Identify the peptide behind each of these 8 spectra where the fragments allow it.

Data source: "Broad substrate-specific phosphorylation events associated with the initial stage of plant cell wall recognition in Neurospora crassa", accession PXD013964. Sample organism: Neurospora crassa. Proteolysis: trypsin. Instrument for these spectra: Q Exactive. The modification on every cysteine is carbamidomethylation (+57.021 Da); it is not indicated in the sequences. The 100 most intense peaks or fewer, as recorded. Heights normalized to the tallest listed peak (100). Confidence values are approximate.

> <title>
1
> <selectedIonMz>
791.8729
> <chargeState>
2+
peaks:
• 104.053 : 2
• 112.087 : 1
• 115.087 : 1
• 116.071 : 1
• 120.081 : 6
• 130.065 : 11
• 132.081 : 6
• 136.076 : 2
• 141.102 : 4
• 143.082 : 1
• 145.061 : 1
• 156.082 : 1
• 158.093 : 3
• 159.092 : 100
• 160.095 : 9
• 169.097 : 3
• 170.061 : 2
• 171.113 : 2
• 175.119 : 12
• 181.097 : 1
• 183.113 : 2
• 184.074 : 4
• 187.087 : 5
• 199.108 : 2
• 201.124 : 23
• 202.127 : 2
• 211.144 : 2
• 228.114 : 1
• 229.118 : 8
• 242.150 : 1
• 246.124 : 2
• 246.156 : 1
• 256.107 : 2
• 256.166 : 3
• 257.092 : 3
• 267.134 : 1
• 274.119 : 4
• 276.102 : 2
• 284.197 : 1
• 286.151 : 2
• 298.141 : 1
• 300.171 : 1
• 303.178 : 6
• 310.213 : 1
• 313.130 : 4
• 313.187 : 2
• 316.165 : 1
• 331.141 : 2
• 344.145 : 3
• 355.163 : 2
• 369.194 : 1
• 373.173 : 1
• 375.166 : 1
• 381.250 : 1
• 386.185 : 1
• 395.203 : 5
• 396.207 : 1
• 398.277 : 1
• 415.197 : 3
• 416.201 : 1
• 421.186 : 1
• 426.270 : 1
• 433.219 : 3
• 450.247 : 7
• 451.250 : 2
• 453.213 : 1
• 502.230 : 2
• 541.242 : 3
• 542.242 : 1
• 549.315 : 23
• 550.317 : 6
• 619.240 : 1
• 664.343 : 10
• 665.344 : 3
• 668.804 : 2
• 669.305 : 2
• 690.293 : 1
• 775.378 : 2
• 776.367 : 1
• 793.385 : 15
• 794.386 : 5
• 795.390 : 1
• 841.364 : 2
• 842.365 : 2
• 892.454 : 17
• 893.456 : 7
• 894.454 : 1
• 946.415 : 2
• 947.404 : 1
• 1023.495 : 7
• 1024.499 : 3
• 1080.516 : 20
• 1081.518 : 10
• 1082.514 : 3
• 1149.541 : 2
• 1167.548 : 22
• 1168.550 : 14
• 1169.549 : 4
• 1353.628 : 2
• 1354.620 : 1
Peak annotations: 175.119: y1 | 246.156: y2 | 303.178: y3 | 450.247: y4 | 549.315: y5 | 664.343: y6 | 892.454: y8 | 1023.495: y9 | 1080.516: y10 | 1167.548: y11 | 1353.628: y12 | 229.118: b2 | 415.197: b3 | 502.230: b4 | 690.293: b6 | 158.093: y1-NH3 | 286.151: y3-NH3 | 433.219: y4-NH3 | 775.378: y7-H2O | 1149.541: y11-H2O | 668.804: y12-NH3++ | 541.242: b5-H2O | 201.124: a2 | 145.061: internal SG | 246.124: internal WS-CO | 256.107: internal WS-H2O | 274.119: internal WS | 276.102: internal SGM | 300.171: internal LW | 313.130: internal WSG-H2O | 331.141: internal WSG | 344.145: internal VED | 104.053: imm. M | 112.087: imm. R-NH3 | 120.081: imm. F | 159.092: imm. W | 160.095: imm. W isotope | 202.127: a2 isotope | 416.201: b3 isotope | 451.250: y4 isotope | 542.242: b5-H2O isotope | 550.317: y5 isotope | 665.344: y6 isotope | 669.305: y12-NH3++ isotope | 893.456: y8 isotope | 894.454: y8 2nd isotope | 1024.499: y9 isotope | 1081.518: y10 isotope | 1082.514: y10 2nd isotope | 1168.550: y11 isotope | 1169.549: y11 2nd isotope | 1354.620: y12 isotope
Matches:
1) DLWSGMVEDVFGAR at M+1 - near certain
Modifications: none
From protein: Uncharacterized protein (NCU04287, F5HGN4)
Location: 207-220
Taxon: Neurospora crassa
Measured neutral mass: 1581.731 Da (M+1 peak)
Order taken from the database: D1-L2, V7-E8

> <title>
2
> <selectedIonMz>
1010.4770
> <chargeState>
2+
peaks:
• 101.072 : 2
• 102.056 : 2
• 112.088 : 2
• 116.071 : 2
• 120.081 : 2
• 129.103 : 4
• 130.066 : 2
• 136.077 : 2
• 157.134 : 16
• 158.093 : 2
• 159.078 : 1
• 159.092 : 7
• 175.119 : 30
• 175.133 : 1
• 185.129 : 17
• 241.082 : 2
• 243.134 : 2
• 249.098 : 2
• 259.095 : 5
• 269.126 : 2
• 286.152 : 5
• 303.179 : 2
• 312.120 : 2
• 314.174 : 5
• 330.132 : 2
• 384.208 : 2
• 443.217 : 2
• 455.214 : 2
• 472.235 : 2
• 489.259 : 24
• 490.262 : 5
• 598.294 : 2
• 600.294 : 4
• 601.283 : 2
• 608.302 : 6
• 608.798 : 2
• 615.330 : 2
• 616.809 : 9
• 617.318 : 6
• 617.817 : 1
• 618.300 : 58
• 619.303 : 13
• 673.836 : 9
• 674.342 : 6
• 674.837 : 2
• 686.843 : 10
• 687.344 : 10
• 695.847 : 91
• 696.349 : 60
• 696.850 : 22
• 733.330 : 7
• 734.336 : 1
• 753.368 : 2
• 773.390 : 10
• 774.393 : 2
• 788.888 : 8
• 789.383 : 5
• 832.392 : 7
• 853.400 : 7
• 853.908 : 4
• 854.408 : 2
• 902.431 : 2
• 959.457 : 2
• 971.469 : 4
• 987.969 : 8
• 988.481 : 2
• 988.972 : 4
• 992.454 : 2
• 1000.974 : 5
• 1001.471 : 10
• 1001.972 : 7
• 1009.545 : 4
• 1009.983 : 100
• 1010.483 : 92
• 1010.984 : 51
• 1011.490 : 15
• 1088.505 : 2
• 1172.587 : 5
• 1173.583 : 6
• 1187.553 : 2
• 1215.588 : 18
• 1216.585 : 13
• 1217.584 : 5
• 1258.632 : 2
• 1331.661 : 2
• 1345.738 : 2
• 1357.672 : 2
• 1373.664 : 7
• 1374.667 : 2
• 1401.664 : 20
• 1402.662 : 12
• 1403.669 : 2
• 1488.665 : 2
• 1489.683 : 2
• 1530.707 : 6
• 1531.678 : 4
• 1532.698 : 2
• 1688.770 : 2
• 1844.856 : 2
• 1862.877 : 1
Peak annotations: 175.119: y1 | 303.179: y2 | 489.259: y3 | 618.300: y4 | 733.330: y5 | 832.392: y6 | 616.809: y9++ | 695.847: y11++ | 753.368: y12++ | 788.888: y13++ | 853.400: y14++ | 185.129: b2 | 314.174: b3 | 443.217: b4 | 1187.553: b11 | 1401.664: b13 | 1530.707: b14 | 1844.856: b16 | 158.093: y1-NH3 | 286.152: y2-NH3 | 472.235: y3-NH3 | 600.294: y4-H2O | 601.283: y4-NH3 | 971.469: y7-NH3 | 1215.588: y9-NH3 | 608.302: y9-NH3++ | 1373.664: y11-NH3 | 686.843: y11-H2O++ | 687.344: y11-NH3++ | 1488.665: y12-NH3 | 1688.770: y14-NH3 | 157.134: a2 | 1000.974: precursor-H2O++ | 1001.471: precursor-NH3++ | 1009.983: precursor++ | 159.078: internal GT | 241.082: internal EE-H2O | 243.134: internal LE | 259.095: internal EE | 312.120: internal EEA-H2O | 330.132: internal EEA | 615.330: internal PFRVD | 101.072: imm. Q | 102.056: imm. E | 112.088: imm. R-NH3 | 120.081: imm. F | 159.092: imm. W | 490.262: y3 isotope | 608.798: y9-NH3++ isotope | 619.303: y4 isotope | 696.349: y11++ isotope | 696.850: y11++ 2nd isotope | 734.336: y5 isotope | 789.383: y13++ isotope | 853.908: y14++ isotope | 854.408: y14++ 2nd isotope | 1001.972: precursor-NH3++ isotope | 1010.483: precursor++ isotope | 1010.984: precursor++ 2nd isotope | 1011.490: precursor++ 3rd isotope | 1216.585: y9-NH3 isotope | 1217.584: y9-NH3 2nd isotope | 1374.667: y11-NH3 isotope | 1402.662: b13 isotope | 1403.669: b13 2nd isotope
Matches:
1) ALEEADGTPFRVDEWQR at M+1 - near certain
Modifications: none
From protein: coproporphyrinogen oxidase (NCU01546, F5H9D4)
Location: 117-133
Taxon: Neurospora crassa
Measured neutral mass: 2018.939 Da (M+1 peak)
Order taken from the database: A1-L2, G7-T8, P9-R11

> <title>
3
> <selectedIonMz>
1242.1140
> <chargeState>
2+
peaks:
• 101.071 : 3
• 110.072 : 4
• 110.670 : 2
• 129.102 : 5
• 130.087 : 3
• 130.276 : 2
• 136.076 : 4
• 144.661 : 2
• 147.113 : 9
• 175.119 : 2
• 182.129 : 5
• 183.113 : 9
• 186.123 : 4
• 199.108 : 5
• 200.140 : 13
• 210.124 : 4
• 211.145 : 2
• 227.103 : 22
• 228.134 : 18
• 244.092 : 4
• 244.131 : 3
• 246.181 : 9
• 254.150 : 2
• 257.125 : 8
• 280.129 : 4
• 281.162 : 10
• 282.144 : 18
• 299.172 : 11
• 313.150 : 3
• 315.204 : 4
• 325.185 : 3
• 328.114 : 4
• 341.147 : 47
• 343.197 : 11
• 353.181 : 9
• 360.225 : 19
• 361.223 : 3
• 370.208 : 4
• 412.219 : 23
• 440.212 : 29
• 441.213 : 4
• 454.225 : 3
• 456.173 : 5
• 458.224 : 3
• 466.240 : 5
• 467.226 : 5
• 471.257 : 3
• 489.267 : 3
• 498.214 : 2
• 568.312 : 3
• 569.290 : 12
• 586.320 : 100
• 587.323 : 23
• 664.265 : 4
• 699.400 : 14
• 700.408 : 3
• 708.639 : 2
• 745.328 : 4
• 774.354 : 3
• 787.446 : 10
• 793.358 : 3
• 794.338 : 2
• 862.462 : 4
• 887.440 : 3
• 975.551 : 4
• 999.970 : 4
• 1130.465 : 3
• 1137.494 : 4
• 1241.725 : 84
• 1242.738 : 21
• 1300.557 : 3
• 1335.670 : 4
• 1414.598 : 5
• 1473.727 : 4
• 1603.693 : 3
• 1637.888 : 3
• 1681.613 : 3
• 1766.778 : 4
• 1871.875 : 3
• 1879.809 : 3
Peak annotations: 147.113: y1 | 246.181: y2 | 360.225: y3 | 489.267: y4 | 586.320: y5 | 699.400: y6 | 862.462: y7 | 975.551: y8 | 228.134: b2 | 299.172: b3 | 370.208: b4 | 129.102: y1-H2O | 130.087: y1-NH3 | 343.197: y3-NH3 | 471.257: y4-H2O | 568.312: y5-H2O | 569.290: y5-NH3 | 210.124: b2-H2O | 281.162: b3-H2O | 282.144: b3-NH3 | 353.181: b4-NH3 | 466.240: b5-H2O | 467.226: b5-NH3 | 794.338: b8-NH3 | 745.328: b15-H2O++ | 1766.778: b17-NH3 | 101.071: a1 | 200.140: a2 | 199.108: internal PE-CO | 211.145: internal LP | 227.103: internal PE | 244.092: internal DQ | 257.125: internal AAN | 328.114: internal PDD | 341.147: internal PEN | 440.212: internal PENV | 456.173: internal PDDQ | 664.265: internal PDDQAH | 110.072: imm. H | 136.076: imm. Y | 441.213: internal PENV isotope | 587.323: y5 isotope | 700.408: y6 isotope
Matches:
1) QVAANPDDQAHGMTAIYLPENVK at M+1 - near certain
Modifications: none
From protein: alanine--glyoxylate transaminase (NCU01821, Q7RWC1)
Location: 360-382
Taxon: Neurospora crassa
Measured neutral mass: 2482.213 Da (M+1 peak)
Order taken from the database: Q1-V2, N5-A15

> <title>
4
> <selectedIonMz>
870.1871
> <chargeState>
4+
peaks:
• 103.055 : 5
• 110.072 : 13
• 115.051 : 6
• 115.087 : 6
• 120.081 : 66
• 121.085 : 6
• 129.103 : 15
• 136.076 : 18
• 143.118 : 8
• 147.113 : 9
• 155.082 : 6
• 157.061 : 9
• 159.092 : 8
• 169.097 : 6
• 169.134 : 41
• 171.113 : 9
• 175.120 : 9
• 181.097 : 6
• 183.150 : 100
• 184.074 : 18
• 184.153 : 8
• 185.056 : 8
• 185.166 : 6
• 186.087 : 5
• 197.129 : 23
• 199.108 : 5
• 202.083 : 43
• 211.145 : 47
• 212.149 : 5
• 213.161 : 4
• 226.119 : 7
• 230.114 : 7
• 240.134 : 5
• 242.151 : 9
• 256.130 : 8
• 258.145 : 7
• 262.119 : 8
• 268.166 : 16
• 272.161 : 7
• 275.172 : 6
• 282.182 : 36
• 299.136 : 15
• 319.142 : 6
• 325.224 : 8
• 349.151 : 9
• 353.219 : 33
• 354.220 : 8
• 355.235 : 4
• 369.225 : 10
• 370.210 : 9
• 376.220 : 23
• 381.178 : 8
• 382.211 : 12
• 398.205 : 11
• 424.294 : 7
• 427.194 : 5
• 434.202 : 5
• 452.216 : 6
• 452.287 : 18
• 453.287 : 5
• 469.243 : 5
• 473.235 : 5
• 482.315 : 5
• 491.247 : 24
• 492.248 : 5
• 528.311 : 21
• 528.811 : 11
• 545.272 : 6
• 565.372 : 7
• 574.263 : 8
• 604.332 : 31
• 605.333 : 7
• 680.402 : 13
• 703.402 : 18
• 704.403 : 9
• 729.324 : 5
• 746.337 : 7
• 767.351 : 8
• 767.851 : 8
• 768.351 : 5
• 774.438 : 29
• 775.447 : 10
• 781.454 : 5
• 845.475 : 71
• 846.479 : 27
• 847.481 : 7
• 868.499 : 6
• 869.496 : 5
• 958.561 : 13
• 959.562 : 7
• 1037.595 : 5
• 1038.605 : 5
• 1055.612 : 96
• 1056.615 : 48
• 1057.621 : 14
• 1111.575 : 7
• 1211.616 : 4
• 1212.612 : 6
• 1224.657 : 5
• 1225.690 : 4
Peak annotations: 147.113: y1 | 275.172: y2 | 376.220: y3 | 491.247: y4 | 604.332: y5 | 703.402: y6 | 774.438: y7 | 845.475: y8 | 958.561: y9 | 1055.612: y10 | 528.311: y10++ | 202.083: b2 | 299.136: b3 | 398.205: b4 | 469.243: b5 | 129.103: y1-H2O | 258.145: y2-NH3 | 473.235: y4-H2O | 1037.595: y10-H2O | 184.074: b2-H2O | 185.056: b2-NH3 | 381.178: b4-NH3 | 452.216: b5-NH3 | 729.324: b7-NH3 | 370.210: a4 | 143.118: internal VA-CO | 155.082: internal GP | 169.097: internal PA | 169.134: internal PV-CO | 171.113: internal VA | 183.150: internal IP-CO | 185.166: internal VL-CO | 186.087: internal AN | 197.129: internal PV | 211.145: internal IP | 213.161: internal VL | 226.119: internal GPA | 230.114: internal TQ | 242.151: internal AAV | 256.130: internal PAS | 262.119: internal NF | 268.166: internal PVA | 282.182: internal PIA | 319.142: internal NFG | 349.151: internal ANY | 353.219: internal PIAA | 355.235: internal IAAV | 382.211: internal NPVA | 452.287: internal PIAAV | 545.272: internal PVANY | 565.372: internal PIAAVL | 574.263: internal PASNFG | 110.072: imm. H | 120.081: imm. F | 136.076: imm. Y | 159.092: imm. W | 121.085: imm. F isotope | 184.153: internal IP-CO isotope | 212.149: internal IP isotope | 354.220: internal PIAA isotope | 453.287: internal PIAAV isotope | 492.248: y4 isotope | 528.811: y10++ isotope | 605.333: y5 isotope | 704.403: y6 isotope | 775.447: y7 isotope | 846.479: y8 isotope | 847.481: y8 2nd isotope | 959.562: y9 isotope | 1038.605: y10-H2O isotope | 1056.615: y10 isotope | 1057.621: y10 2nd isotope
Matches:
1) SNPVANYLCSTHFWGPASNFGIPIAAVLDTQK at M+2 - likely
2) SNPVANYLCSTHFWGPASN[Deamidated]FGIPIAAVLDTQK at M+1 - long shot
The 1 Da shift has two readings: isotope or deamidation.
From protein: Mitochondrial pyruvate carrier (NCU08794, Q7RWX0)
Location: 14-45
Taxon: Neurospora crassa
Measured neutral mass: 3476.719 Da (M+2 peak)

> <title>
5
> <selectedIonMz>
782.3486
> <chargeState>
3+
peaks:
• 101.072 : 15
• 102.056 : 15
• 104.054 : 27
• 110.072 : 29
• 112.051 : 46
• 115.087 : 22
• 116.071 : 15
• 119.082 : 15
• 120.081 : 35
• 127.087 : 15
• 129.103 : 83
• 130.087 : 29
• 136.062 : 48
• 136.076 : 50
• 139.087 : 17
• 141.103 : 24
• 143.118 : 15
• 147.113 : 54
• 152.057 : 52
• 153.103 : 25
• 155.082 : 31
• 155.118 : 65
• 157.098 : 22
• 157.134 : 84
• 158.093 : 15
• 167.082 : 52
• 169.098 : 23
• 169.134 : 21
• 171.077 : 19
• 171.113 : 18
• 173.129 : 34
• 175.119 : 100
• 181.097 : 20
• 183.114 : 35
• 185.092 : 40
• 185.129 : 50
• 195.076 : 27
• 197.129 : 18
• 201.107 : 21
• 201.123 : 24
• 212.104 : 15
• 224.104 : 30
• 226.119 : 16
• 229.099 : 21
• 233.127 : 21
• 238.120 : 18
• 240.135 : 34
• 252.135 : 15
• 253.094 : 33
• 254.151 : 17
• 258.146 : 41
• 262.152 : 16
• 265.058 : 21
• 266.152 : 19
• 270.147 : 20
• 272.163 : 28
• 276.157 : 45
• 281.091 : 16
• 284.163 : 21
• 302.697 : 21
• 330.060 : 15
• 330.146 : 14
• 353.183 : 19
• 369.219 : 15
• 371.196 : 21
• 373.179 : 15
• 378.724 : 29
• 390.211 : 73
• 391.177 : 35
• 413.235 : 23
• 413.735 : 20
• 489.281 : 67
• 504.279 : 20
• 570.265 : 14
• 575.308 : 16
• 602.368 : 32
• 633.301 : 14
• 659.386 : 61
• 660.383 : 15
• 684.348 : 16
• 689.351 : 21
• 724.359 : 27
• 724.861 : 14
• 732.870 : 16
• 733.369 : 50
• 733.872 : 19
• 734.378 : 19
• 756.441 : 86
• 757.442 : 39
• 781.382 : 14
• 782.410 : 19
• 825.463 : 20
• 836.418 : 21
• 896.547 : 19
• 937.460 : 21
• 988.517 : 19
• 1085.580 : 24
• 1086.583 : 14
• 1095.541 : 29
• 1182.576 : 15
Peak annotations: 175.119: y1 | 390.211: y3 | 489.281: y4 | 602.368: y5 | 659.386: y6 | 756.441: y7 | 378.724: y7++ | 185.129: b2 | 272.163: b3 | 369.219: b4 | 158.093: y1-NH3 | 373.179: y3-NH3 | 825.463: y8-H3PO4 | 413.235: y8-H3PO4++ | 988.517: y9-H3PO4 | 1085.580: y10-H3PO4 | 254.151: b3-H2O | 157.134: a2 | 212.104: internal GGP | 101.072: imm. Q | 104.054: imm. M | 136.076: imm. Y | 413.735: y8-H3PO4++ isotope | 757.442: y7 isotope | 1086.583: y10-H3PO4 isotope
Matches:
1) AISPMPS[Phospho]PANGGPYS[Phospho]PGLVSQR at M+2 - very likely
2) AIS[Phospho]PMPSPANGGPYS[Phospho]PGLVSQR at M+2 - long shot
Too few site-determining ions to place the modification firmly.
Modifications: phosphorylation on S7 and phosphorylation on S15
From protein: Glucan synthesis regulatory protein (cot-2, P38678)
Location: 76-97
Taxon: Neurospora crassa
Measured neutral mass: 2344.024 Da (M+2 peak)
Order taken from the database: A1-I2, M5-S15, S20-Q21

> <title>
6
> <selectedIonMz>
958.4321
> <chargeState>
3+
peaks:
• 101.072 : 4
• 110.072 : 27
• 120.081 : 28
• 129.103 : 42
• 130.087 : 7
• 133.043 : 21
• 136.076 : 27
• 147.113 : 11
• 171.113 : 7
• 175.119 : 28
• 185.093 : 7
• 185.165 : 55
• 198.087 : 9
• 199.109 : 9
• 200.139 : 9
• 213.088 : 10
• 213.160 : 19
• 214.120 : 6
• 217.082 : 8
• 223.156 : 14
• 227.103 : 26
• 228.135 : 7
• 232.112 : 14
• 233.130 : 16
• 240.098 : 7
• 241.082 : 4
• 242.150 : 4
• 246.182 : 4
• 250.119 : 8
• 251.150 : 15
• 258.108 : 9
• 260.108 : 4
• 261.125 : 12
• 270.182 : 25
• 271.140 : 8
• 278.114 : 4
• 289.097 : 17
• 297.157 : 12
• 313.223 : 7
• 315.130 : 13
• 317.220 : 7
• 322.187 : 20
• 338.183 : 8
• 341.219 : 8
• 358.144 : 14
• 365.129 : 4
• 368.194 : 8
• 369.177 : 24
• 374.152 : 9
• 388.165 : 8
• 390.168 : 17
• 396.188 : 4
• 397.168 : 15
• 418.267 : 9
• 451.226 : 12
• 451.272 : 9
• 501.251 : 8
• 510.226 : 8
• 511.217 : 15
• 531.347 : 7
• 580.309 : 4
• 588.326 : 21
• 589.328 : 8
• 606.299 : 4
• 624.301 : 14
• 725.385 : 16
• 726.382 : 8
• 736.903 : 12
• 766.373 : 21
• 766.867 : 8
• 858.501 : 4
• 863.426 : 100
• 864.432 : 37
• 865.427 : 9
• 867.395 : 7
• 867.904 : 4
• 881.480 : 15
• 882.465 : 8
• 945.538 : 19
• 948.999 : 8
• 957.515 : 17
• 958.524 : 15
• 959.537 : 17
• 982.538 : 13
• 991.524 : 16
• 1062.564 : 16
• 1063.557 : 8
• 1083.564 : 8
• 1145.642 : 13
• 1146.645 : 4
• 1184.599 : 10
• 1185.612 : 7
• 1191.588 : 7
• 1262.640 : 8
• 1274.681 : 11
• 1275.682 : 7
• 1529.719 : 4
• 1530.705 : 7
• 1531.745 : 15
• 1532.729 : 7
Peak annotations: 175.119: y1 | 322.187: y2 | 451.226: y3 | 766.373: y6 | 863.426: y7 | 991.524: y8 | 1062.564: y9 | 1191.588: y10 | 1262.640: y11 | 1531.745: y14 | 867.395: y16++ | 213.160: b2 | 270.182: b3 | 341.219: b4 | 501.251: b5 | 185.165: a2 | 313.223: a4 | 242.150: internal IGA | 289.097: internal GAC | 388.165: internal GACV | 120.081: imm. F | 133.043: imm. C(cam) | 136.076: imm. Y | 864.432: y7 isotope | 867.904: y16++ isotope
Matches:
1) VIGACVN[Deamidated]YFDSDGPDAEAKPVTDEFR - likely
2) VIGACVNYFDSDGPDAEAKPVTDEFR at M+1 - long shot
The 1 Da shift has two readings: isotope or deamidation.
From protein: P-type Na(+) transporter (ena-1, Q1K506)
Location: 563-588
Taxon: Neurospora crassa
Measured neutral mass: 2872.274 Da

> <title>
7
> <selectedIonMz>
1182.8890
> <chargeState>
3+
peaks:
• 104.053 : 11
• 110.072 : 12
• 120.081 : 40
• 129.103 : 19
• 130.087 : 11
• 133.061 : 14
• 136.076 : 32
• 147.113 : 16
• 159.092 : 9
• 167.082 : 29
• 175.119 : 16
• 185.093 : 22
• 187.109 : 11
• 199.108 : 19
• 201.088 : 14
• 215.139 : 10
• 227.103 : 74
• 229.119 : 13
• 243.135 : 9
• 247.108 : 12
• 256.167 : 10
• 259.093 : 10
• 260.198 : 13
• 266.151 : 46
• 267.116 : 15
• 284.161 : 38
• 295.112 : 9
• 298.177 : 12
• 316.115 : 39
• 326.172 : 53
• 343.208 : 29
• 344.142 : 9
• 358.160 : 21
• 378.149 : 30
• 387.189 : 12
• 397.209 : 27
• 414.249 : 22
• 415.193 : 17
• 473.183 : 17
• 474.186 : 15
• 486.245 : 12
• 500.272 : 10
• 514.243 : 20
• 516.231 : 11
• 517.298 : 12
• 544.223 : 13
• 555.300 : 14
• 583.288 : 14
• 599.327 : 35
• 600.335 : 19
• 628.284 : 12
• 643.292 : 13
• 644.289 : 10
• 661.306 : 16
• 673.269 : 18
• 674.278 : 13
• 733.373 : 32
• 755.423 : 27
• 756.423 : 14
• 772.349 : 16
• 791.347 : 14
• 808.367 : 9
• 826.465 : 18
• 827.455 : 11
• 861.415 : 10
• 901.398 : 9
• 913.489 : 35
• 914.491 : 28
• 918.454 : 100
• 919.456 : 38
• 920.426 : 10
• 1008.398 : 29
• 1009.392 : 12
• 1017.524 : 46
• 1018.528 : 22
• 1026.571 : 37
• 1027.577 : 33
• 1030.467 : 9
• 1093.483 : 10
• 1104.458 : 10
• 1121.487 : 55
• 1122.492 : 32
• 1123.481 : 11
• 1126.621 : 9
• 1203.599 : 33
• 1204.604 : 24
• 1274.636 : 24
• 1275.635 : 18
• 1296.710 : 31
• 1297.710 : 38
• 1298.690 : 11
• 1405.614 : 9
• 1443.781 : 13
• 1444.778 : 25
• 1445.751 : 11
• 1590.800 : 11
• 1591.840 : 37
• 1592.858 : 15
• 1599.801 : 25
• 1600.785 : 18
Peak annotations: 147.113: y1 | 260.198: y2 | 517.298: y4 | 733.373: y6 | 918.454: y8 | 1017.524: y9 | 1203.599: y10 | 1274.636: y11 | 1599.801: y14 | 514.243: b5 | 628.284: b6 | 791.347: b7 | 1008.398: b9 | 1121.487: b10 | 129.103: y1-H2O | 130.087: y1-NH3 | 500.272: y4-NH3 | 1104.458: b10-NH3 | 486.245: a5 | 1093.483: a10 | 266.151: internal PSV-H2O | 284.161: internal PSV | 298.177: internal IPS | 326.172: internal PEV | 397.209: internal PEVA | 474.186: internal SEQE | 583.288: internal PEVAW | 104.053: imm. M | 110.072: imm. H | 120.081: imm. F | 136.076: imm. Y | 159.092: imm. W | 919.456: y8 isotope | 1018.528: y9 isotope | 1122.492: b10 isotope | 1204.604: y10 isotope | 1275.635: y11 isotope
Matches:
1) GYGHVNYGCIPSVMYTFPEVAWVGQSEQELK at M+1 - near certain
Modifications: only the fixed ones
From protein: Dihydrolipoyl dehydrogenase (NCU02407, Q7S477)
Location: 376-406
Taxon: Neurospora crassa
Measured neutral mass: 3545.645 Da (M+1 peak)
Order taken from the database: G1-V5, G8-C9, P11-F17, P18-V20, G24-Q25, S26-E27, Q28-E29

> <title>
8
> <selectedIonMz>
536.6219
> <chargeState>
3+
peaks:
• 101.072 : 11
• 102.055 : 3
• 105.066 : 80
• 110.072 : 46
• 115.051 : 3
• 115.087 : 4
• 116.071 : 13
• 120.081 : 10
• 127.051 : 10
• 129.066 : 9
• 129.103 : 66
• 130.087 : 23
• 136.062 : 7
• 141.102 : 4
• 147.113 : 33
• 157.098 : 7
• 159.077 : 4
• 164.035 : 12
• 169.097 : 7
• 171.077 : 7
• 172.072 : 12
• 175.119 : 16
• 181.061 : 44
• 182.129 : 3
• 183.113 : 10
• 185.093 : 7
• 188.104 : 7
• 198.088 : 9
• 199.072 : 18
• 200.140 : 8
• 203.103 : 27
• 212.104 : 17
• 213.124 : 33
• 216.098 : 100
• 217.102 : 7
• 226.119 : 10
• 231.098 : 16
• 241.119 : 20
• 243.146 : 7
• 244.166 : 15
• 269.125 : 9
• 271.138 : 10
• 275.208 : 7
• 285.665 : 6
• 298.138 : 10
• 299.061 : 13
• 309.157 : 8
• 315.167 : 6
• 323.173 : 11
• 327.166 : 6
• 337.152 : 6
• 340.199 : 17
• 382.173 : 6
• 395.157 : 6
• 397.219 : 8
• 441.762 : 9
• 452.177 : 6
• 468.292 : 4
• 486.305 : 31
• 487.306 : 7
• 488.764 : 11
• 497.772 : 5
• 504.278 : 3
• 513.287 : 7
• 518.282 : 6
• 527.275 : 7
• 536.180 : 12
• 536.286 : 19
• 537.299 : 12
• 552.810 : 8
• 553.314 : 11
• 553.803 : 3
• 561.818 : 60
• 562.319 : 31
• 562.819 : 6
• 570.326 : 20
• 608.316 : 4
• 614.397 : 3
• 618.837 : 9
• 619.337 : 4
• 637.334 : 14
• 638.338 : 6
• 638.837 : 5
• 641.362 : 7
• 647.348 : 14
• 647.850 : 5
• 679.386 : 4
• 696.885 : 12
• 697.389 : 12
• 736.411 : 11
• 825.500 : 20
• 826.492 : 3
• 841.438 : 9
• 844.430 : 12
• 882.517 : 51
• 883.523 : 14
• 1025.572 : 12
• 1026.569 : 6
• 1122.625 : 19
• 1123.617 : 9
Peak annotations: 147.113: y1 | 275.208: y2 | 486.305: y4 | 614.397: y5 | 825.500: y7 | 882.517: y8 | 441.762: y8++ | 1025.572: y9 | 513.287: y9++ | 1122.625: y10 | 561.818: y10++ | 618.837: y11++ | 647.348: y12++ | 696.885: y13++ | 216.098: b2 | 315.167: b3 | 129.103: y1-H2O | 130.087: y1-NH3 | 468.292: y4-H2O | 552.810: y10-H2O++ | 198.088: b2-H2O | 199.072: b2-NH3 | 298.138: b3-NH3 | 188.104: a2 | 269.125: internal GNP | 271.138: internal VGN | 340.199: internal PNK | 397.219: internal GPNK | 637.334: internal PE[Methyl]GPNK | 679.386: internal PNKPNK | 101.072: imm. Q | 217.102: b2 isotope | 487.306: y4 isotope | 553.314: y10-H2O++ isotope | 562.319: y10++ isotope | 562.819: y10++ 2nd isotope | 619.337: y11++ isotope | 638.338: internal PE[Methyl]GPNK isotope | 647.850: y12++ isotope | 697.389: y13++ isotope | 883.523: y8 isotope | 1026.569: y9 isotope
Matches:
1) SQVGNPE[Methyl]GPNKPNKK - very likely
Modifications: methylation on E7
From protein: Fructose-bisphosphate aldolase (fba, P53444)
Location: 316-330
Taxon: Neurospora crassa
Measured neutral mass: 1606.844 Da
Order taken from the database: S1-Q2, P9-N10, P12-N13